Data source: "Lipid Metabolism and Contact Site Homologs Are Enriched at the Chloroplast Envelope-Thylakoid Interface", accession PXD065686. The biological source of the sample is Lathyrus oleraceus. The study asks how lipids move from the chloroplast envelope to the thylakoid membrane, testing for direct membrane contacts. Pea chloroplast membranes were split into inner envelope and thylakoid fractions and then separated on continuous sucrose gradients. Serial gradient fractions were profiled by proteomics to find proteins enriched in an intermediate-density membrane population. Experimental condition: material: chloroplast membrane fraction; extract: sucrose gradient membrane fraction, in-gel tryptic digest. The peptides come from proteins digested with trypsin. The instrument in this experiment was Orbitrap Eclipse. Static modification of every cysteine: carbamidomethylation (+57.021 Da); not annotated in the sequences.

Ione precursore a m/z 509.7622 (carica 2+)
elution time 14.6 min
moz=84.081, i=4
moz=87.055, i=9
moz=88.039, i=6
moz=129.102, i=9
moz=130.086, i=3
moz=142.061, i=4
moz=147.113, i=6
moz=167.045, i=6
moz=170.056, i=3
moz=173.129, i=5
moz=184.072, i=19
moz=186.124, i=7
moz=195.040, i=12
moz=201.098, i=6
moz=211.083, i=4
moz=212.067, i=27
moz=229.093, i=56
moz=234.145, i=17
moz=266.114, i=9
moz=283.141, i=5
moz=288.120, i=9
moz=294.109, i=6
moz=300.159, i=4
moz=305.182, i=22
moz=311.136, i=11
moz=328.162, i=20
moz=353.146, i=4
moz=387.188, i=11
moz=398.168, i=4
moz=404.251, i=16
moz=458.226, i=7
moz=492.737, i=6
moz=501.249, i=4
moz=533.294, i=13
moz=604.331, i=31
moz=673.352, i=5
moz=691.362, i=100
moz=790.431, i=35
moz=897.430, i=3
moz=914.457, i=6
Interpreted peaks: y1 (147.113); y2 (234.145); y3 (305.182); y4 (404.251); y5 (533.294); y6 (604.331); y7 (691.362); y8 (790.431); b2 (229.093); b3 (328.162); y1-H2O (129.102); y1-NH3 (130.086); y7-H2O (673.352); b2-H2O (211.083); b2-NH3 (212.067); b3-NH3 (311.136); b4-NH3 (398.168); a1 (87.055); a2 (201.098); precursor-NH3²⁺ (501.249); int(SAE) (288.120); int(VSAE) (387.188); imm(K-NH3) (84.081)
Peptide: NNVSAEVASK
Confidence in the match: 99%
PTMs: none
Chemical formula: C41H71N13O17
Calculated mass: 1017.5091 Da
Error: +0.7 ppm
Explained intensity: 79%
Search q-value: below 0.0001
Protein match: Triosephosphate isomerase, chloroplastic (KIW84_031555, A0A9D5B0R7)
Protein positions: 250-259
Protein's organism: Pisum sativum
Order not fixed by the main ion series: none